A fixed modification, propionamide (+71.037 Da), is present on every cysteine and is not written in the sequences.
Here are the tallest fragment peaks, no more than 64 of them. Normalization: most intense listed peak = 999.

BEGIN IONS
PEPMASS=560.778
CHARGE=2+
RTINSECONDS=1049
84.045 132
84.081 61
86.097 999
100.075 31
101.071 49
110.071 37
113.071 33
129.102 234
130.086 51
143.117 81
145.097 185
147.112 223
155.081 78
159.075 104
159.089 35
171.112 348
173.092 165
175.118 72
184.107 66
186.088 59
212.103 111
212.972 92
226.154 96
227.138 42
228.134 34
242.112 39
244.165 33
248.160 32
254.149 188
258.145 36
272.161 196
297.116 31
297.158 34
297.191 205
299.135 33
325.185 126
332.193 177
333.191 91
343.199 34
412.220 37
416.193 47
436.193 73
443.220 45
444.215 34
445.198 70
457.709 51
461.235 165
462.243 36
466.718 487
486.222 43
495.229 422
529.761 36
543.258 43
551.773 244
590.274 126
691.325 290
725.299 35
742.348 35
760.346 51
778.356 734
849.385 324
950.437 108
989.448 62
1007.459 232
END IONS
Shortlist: {"LGTASTEEGQK": "99%"}
Chemical formula: C45H77N13O20
Intensity explained: 82%
Interpreted peaks:
  84.05 imm(E-H2O)
  84.08 imm(K-NH3)
  86.10 imm(L/I)
  101.07 imm(Q)
  129.10 y1-H2O
  130.09 y1-NH3
  143.12 a2
  145.10 TA-CO internal
  147.11 y1
  155.08 TA-H2O internal
  159.08 GT internal
  171.11 b2
  173.09 TA internal
  186.09 GQ internal
  244.17 a3
  254.15 b3-H2O
  258.15 y2-NH3
  272.16 b3
  325.19 b4-H2O
  332.19 y3
  343.20 b4
  412.22 b5-H2O
  416.19 y8-H2O 2+
  443.22 y4-H2O
  444.22 y4-NH3
  461.24 y4
  466.72 y9-H2O 2+
  495.23 y10-H2O 2+
  551.77 p-H2O 2+
  590.27 y5
  691.33 y6
  760.35 y7-H2O
  778.36 y7
  849.39 y8
  950.44 y9
  989.45 y10-H2O
  1007.46 y10

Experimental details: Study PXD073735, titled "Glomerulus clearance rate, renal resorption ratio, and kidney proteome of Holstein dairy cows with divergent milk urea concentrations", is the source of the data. The sample was obtained from Bos taurus. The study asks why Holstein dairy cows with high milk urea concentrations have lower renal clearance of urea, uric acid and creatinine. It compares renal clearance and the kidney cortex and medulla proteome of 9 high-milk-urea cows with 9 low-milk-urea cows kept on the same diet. Peptides were generated by digestion with trypsin. The experiment used Q Exactive HF as its mass spectrometer.